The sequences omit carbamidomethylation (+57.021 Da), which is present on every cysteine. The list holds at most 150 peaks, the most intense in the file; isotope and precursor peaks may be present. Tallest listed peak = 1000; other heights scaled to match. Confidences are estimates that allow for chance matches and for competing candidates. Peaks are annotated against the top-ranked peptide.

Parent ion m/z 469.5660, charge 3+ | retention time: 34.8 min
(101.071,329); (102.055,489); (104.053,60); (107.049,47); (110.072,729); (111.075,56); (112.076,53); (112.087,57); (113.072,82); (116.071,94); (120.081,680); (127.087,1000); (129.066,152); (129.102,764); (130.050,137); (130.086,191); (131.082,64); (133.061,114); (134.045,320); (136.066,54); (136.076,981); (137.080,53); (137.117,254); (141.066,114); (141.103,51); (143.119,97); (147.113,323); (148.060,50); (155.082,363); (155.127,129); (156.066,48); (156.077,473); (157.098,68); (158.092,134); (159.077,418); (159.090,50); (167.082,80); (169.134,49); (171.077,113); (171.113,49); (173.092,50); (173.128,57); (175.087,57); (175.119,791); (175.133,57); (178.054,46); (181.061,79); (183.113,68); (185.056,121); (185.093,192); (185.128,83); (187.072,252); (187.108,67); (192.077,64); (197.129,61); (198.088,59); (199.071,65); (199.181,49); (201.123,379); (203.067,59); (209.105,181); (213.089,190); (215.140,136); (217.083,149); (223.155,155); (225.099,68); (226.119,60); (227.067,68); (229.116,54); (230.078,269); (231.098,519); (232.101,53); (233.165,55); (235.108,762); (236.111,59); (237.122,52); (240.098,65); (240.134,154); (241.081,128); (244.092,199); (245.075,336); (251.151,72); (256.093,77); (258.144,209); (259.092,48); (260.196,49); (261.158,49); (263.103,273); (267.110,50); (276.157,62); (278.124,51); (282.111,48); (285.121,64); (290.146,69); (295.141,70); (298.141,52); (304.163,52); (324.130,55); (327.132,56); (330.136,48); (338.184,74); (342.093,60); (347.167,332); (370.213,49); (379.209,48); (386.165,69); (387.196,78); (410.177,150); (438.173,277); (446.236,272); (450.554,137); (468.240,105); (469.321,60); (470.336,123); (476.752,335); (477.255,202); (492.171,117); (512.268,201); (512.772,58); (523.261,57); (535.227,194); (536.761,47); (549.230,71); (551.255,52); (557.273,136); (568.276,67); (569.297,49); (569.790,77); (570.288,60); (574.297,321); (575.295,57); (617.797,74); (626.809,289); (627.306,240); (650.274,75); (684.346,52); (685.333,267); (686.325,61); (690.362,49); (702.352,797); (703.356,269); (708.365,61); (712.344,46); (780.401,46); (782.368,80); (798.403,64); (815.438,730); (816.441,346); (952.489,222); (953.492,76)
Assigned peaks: 175.119: y1, 290.146: y2, 347.167: y3, 446.236: y4, 574.297: y5, 702.352: y6, 815.438: y7, 952.489: y8, 476.752: y8^2+, 512.268: y9^2+, 569.790: y10^2+, 626.809: y11^2+, 450.554: y12^3+, 155.082: b2, 158.092: y1-NH3, 557.273: y5-NH3, 684.346: y6-H2O, 685.333: y6-NH3, 798.403: y7-NH3, 617.797: y11-H2O^2+, 127.087: a2, 324.130: internal-N[Deamidated]AH, 327.132: internal-PNN[Deamidated], 379.209: internal-HIQ, 438.173: internal-NN[Deamidated]AH, 535.227: internal-PNN[Deamidated]AH, 101.071: imm. Q, 110.072: imm. H, 112.087: imm. R-NH3, 111.075: imm. H isotope, 477.255: y8^2+ isotope, 512.772: y9^2+ isotope, 570.288: y10^2+ isotope, 575.295: y5 isotope, 627.306: y11^2+ isotope, 703.356: y6 isotope, 816.441: y7 isotope, 953.492: y8 isotope
Interpretation: GPNN[Deamidated]AHIQQVGDR
Reliability: 85%
Runners-up: GPN[Deamidated]NAHIQQVGDR, 15%
Modifications: deamidation on N4
Molecular formula: C57H91N21O21
Theoretical neutral mass: 1405.6698 Da
Share of listed intensity explained: 39%
Neutral mass: 1405.676 Da

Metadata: The sample was taken from Homo sapiens. Recorded for this sample: material: breast tumour tissue (FFPE) spiked with super-SILAC mix. Precursor fragmentation: HCD.